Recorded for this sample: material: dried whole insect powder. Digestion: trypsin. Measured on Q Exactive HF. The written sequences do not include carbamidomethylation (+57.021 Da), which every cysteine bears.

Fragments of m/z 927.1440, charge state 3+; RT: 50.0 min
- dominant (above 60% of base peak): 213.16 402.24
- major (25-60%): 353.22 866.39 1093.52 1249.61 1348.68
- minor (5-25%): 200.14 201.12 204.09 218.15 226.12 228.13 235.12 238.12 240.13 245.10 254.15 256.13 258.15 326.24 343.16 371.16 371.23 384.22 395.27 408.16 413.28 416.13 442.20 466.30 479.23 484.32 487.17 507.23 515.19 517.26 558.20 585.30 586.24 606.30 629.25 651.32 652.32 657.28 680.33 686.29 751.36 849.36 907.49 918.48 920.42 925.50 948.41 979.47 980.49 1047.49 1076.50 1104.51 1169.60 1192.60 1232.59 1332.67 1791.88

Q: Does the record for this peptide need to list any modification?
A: Yes, this peptide carries oxidation on M12.

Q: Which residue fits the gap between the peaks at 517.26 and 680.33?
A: The separation is 163.07, consistent with tyrosine (Y) at residue mass 163.06.

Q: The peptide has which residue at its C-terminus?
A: K, lysine.

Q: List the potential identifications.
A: {"VIISAPSADAPM[Oxidation]YVVGVNLDAYDPSAK": "99%"}

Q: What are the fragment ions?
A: 200.14 (y2-H2O), 201.12 (y2-NH3), 213.16 (b2), 218.15 (y2), 228.13 (NL internal), 238.12 (SAP-H2O internal), 245.10 (PM[Oxidation] internal), 256.13 (SAP internal), 326.24 (b3), 343.16 (NLD internal), 371.16 (PSAD internal), 384.22 (y4-H2O), 395.27 (b4-H2O), 402.24 (y4), 408.16 (PM[Oxidation]Y internal), 413.28 (b4), 442.20 (PSADA internal), 466.30 (b5-H2O), 484.32 (b5), 507.23 (PM[Oxidation]YV internal), 517.26 (y5), 606.30 (PM[Oxidation]YVV internal), 680.33 (y6), 751.36 (y7), 849.36 (y8-NH3), 866.39 (y8), 907.49 (b10-H2O), 925.50 (b10), 979.47 (y9), 1047.49 (y20-H2O 2+), 1076.50 (y10-NH3), 1093.52 (y10), 1169.60 (b12), 1192.60 (y11), 1232.59 (y12-NH3), 1249.61 (y12), 1348.68 (y13)

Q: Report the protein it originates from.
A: Glyceraldehyde-3-phosphate dehydrogenase (H8YU84, Locusta migratoria), residues 116 to 142.